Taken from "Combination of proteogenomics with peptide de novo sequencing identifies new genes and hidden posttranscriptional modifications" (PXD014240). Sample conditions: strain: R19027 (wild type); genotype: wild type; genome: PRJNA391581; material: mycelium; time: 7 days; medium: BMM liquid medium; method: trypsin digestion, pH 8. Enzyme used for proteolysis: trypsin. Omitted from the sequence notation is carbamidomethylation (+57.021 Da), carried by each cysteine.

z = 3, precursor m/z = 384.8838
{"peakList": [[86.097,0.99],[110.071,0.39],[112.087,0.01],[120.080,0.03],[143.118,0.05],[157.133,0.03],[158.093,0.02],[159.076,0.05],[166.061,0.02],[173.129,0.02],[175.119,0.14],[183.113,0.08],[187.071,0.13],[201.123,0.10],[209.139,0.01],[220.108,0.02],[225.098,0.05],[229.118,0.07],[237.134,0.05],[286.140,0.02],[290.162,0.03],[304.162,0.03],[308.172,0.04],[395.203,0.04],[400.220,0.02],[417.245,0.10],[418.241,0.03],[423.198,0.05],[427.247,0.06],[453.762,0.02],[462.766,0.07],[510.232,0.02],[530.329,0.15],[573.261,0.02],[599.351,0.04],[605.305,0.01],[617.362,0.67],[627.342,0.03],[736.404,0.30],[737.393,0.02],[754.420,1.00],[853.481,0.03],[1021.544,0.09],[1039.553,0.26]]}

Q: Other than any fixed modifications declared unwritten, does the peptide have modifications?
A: No.

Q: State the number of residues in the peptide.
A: A total of 10 residues.

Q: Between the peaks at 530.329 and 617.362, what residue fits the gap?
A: Taking the difference yields 87.033, in agreement with serine (S), residue mass 87.032.

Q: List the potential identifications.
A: LDAVHSLLER - confident, 99%

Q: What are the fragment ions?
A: immonium L/I = 86.097, immonium H = 110.071, immonium R-NH3 = 112.087, y1-NH3 = 158.093, internal DA-CO = 159.076, y1 = 175.119, internal DA = 187.071, a2 = 201.123, internal VH-CO = 209.139, internal HS = 225.098, b2 = 229.118, internal VH = 237.134, internal DAV = 286.140, y2 = 304.162, internal AVH = 308.172, internal AVHS = 395.203, y3-NH3 = 400.220, y3 = 417.245, y7-H2O++ = 418.241, internal DAVH = 423.198, y7++ = 427.247, y8-H2O++ = 453.762, y8++ = 462.766, y4 = 530.329, y5-H2O = 599.351, b6-H2O = 605.305, y5 = 617.362, b7 = 736.404, y6-NH3 = 737.393, y6 = 754.420, y7 = 853.481, y9-H2O = 1021.544, y9 = 1039.553

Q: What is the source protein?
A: Glycylpeptide N-tetradecanoyltransferase (SMACR_07452, A0A8S8ZCQ8), residues 391 to 400.

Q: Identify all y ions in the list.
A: y1, y2, y3, y4, y5, y6, y7, y8 and y9.

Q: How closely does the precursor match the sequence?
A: The error is -0.3 ppm, given a calculated m/z of 384.8839.